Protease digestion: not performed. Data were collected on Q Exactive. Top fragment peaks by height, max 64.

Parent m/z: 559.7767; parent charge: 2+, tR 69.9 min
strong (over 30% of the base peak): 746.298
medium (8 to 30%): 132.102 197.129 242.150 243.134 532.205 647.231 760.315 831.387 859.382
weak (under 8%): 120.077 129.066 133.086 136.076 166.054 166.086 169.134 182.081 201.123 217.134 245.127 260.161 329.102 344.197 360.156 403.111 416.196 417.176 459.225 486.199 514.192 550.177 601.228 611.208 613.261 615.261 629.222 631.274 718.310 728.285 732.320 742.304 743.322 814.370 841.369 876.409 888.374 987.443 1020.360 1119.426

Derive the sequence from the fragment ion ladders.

The precursor ion at m/z 559.7767 carries charge 2+, so its neutral mass is 1117.539 Da.

b series, reading in from the N-terminus, initial value a proton (1.007):
b2 197.129: +196.122 = a gap, perhaps P + V
b3 344.197: +147.068 = F
b4 459.225: +115.028 = D
b6 631.274: +172.049 = a gap, perhaps D + G
b7 746.298: +115.024 = D
b8 859.382: +113.084 = L/I
b9 987.443: +128.061 = Q
From the last b ion to the whole peptide (MH+, less water): 113.09 = L/I

Together the steps give [196.122]FD[172.049]DLQL, with each open stretch written as its mass. Each L may be isoleucine.

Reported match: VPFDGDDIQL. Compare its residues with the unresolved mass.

196.122: VP, 196.121 by calculation
172.049: GD, 172.048 by calculation
Its calculated mass is 1117.529 Da, and the precursor gives 1117.539.

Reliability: 99%
Fragment assignments: y1 132.102; a2 169.134; b2 197.129; int(PF-CO) 217.134; y2-H2O 242.150; y2-NH3 243.134; int(PF) 245.127; y2 260.161; b3 344.197; int(PFD) 360.156; int(DGDD) 403.111; int(PFDG) 417.176; b4 459.225; int(PFDGD) 532.205; b6-H2O 613.261; b6 631.274; int(PFDGDD) 647.231; b7-H2O 728.285; b7 746.298; a8 831.387; b8-H2O 841.369; b8 859.382; b9 987.443